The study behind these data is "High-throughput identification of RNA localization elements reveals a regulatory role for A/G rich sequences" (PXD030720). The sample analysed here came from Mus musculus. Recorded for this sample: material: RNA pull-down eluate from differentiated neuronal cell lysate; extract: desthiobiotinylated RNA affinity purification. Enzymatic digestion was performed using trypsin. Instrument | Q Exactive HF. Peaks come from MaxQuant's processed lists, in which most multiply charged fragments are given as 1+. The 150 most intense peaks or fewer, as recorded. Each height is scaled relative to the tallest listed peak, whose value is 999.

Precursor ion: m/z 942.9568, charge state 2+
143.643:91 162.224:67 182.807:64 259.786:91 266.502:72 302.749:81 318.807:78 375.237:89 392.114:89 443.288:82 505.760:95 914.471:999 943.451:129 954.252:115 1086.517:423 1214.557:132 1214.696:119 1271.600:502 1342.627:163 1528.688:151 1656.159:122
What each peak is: y3 at 375.24, y10 at 914.47, y12 at 1086.52, y14 at 1214.56, y15 at 1271.60, y16 at 1342.63, y18 at 1528.69
Match: AVSVGEAGGAGDPGAAAGDSLR, 90%
Calculated mass: 1883.8973 Da
Precursor mass error: +0.9 ppm
Matched intensity: 66%
Bond coverage: 7 of 21
Taxon: Mus musculus
Precursor neutral mass: 1883.899 Da
Order taken from the database: A1-V4, G5-E6, G9-A10, G11-D12, P13-D19, S20-R22